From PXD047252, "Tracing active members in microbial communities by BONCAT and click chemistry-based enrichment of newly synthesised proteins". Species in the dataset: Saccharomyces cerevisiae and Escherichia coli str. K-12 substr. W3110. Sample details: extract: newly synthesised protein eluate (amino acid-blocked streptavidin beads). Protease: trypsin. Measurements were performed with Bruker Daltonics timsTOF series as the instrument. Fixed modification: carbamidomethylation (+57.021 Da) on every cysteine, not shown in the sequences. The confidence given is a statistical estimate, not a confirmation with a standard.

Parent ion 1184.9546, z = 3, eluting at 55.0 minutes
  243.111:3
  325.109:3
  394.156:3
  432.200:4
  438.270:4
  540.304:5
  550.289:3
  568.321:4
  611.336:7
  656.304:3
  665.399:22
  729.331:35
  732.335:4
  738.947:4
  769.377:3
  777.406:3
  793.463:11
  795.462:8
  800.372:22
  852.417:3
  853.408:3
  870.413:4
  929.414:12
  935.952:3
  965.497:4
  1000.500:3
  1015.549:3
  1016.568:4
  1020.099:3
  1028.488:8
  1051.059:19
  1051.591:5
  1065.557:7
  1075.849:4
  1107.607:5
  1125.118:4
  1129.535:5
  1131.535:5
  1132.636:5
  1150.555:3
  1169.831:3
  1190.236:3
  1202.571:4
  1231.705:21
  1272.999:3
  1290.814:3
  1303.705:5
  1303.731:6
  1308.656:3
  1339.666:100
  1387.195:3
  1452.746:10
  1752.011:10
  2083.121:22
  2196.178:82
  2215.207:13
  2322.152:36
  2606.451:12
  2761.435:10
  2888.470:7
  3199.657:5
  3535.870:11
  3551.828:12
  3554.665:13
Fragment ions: [(243.111, "b2+"), (432.200, "y3+"), (438.270, "internal PLVQ"), (540.304, "internal PITVE"), (611.336, "internal PITVEA"), (665.399, "b6+"), (729.331, "y6+"), (777.406, "y14++"), (793.463, "b7+"), (800.372, "y7+"), (929.414, "y8+"), (1028.488, "y9+"), (1129.535, "y10+"), (1132.636, "b10+"), (1231.705, "b11+"), (1339.666, "y12+"), (1452.746, "y13+"), (1752.011, "b17-H2O+"), (2083.121, "b20-H2O+"), (2196.178, "b21-H2O+"), (2322.152, "y22+"), (2606.451, "b25-H2O+"), (2888.470, "y27+")]
First choice: NQLPLVQPEIVPVGATIDDTLPITVEAPEACPR [good, 90%]
PTMs: only the fixed ones
Formula: C157H258N40O51S
Calculated mass: 3551.8545 Da
Precursor mass error: -3.5 ppm
Share of listed intensity explained: 68%
Bond coverage: 14 of 32
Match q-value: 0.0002
Protein's organism: Escherichia coli
Neutral mass: 3551.842 Da